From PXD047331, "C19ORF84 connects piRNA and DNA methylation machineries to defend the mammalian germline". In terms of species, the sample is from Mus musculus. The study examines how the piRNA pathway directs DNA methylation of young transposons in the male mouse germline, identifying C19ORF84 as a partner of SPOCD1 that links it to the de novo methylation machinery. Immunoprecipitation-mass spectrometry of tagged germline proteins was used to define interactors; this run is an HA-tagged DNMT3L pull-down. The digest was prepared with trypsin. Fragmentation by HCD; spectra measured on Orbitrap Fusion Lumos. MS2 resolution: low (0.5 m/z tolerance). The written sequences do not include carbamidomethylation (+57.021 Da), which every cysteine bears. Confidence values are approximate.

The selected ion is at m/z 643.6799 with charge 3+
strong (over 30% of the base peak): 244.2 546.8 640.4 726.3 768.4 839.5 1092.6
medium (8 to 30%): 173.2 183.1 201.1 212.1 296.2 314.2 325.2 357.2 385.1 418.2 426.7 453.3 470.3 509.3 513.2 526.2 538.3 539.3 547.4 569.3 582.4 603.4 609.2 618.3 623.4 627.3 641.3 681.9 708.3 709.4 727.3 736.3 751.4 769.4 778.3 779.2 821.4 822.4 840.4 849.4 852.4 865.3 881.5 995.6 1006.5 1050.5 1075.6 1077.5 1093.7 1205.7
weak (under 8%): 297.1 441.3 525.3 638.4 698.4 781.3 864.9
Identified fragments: y3 at 418.2 | y5 at 618.3 | y6 at 778.3 | y9 at 1077.5 | y15^2 at 865.3 | b2 at 201.1 | b6 at 640.4 | b8 at 852.4 | b8^2 at 426.7 | b15^2 at 821.4 | b2-18 at 183.1 | b6-17 at 623.4 | a2 at 173.2 | b6 iso1 at 641.3 | y6 iso1 at 779.2
Top candidate: TVPLTQVLEAVCTVENR (prob. 90%)
Modifications: only the fixed ones
Formula: C82H141N23O28S
Calculated monoisotopic mass: 1928.0037 Da
Share of listed intensity explained: 22%
Cleavages seen: 7 of 16
Protein match: DNA (cytosine-5)-methyltransferase 3C (Dnmt3c, P0DOY1)
Species: Mus musculus